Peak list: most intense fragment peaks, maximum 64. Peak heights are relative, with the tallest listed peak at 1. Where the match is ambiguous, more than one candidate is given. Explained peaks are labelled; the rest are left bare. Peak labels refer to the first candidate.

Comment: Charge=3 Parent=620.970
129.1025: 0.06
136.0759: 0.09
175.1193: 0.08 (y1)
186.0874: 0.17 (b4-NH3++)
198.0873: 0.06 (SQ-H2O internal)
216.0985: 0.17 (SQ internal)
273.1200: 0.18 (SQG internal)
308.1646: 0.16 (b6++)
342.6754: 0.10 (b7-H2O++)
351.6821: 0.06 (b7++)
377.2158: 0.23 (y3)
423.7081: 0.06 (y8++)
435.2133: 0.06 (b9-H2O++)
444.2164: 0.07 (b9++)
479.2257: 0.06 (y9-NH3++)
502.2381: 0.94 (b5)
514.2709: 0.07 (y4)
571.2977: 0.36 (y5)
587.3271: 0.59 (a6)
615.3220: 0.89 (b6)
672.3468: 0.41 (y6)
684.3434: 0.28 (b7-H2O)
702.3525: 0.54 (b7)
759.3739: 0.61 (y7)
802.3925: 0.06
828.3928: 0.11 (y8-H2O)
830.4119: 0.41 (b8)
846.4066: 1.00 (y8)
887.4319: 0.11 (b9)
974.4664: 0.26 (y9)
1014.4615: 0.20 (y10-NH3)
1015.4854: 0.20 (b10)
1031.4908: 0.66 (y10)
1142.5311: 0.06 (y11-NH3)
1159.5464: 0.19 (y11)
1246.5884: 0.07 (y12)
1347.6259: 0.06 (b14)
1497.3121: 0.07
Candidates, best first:
  RSGSNISQGQSSTGHTTR 99%
Modified residues: none
Elemental formula: C71H121N29O30
Theoretical neutral mass: 1859.8834 Da
Share of listed intensity explained: 97%
Cleavages seen: 12 of 17
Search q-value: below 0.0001
Protein match: PAB1-binding protein 1 (PBP1, P53297)
Species: Saccharomyces cerevisiae
Neutral mass: 1859.888 Da
Stretches of unproven order: R1-N5

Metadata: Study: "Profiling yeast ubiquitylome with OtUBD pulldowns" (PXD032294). Source organism: Saccharomyces cerevisiae. Experimental condition: material: whole cell lysate, affinity pulldown eluate; medium: YPD; time: mid-exponential phase. The peptides come from proteins digested with trypsin. Acquired on Q Exactive.